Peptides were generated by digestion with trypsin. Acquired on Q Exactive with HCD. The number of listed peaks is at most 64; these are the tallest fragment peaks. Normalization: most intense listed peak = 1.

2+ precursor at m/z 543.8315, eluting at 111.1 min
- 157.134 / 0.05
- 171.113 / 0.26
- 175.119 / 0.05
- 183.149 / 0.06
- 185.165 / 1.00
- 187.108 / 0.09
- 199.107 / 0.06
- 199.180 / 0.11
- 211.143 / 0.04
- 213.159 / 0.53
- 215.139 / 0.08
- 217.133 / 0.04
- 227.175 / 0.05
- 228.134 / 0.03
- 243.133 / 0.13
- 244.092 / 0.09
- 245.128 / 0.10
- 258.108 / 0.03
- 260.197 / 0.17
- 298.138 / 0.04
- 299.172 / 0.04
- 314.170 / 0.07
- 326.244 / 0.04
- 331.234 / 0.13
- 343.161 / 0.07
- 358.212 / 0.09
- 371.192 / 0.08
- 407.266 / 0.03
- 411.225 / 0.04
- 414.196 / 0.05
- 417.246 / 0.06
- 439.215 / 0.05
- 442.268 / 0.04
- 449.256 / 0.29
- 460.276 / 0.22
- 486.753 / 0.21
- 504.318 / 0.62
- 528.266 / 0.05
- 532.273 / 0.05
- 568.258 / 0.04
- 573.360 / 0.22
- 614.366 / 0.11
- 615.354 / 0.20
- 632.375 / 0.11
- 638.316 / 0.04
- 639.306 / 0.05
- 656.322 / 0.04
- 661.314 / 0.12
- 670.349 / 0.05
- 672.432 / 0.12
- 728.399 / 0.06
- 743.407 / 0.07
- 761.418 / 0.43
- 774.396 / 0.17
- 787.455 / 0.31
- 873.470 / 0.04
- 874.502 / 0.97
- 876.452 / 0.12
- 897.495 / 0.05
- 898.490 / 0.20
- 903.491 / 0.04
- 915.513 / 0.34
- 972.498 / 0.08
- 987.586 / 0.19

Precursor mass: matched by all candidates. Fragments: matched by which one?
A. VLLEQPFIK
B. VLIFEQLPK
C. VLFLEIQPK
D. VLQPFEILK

A
Matched b and y ions by option: 9 for A, 5 for B, 3 for C and 4 for D.

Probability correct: 0.99
Peak identities:
185.165: a2
874.502: y7
504.318: y4
213.159: b2
761.418: y6
615.354: y5-NH3
987.586: y8
260.197: y2
243.133: int(LE)
199.180: int(LL-CO)
632.375: y5
245.128: int(PF)
358.212: int(PFI)
215.139: int(LE-CO)
371.192: int(LEQ)
743.407: y6-H2O
227.175: int(LL)
326.244: b3
217.133: int(PF-CO)
407.266: y3
258.108: int(EQ)
Probably mixed in: LPTLEDLER [z=2] - y1 175.119, b2 211.143, y3 417.246, y4 532.273, y5 661.314, y6 774.396, y8 972.498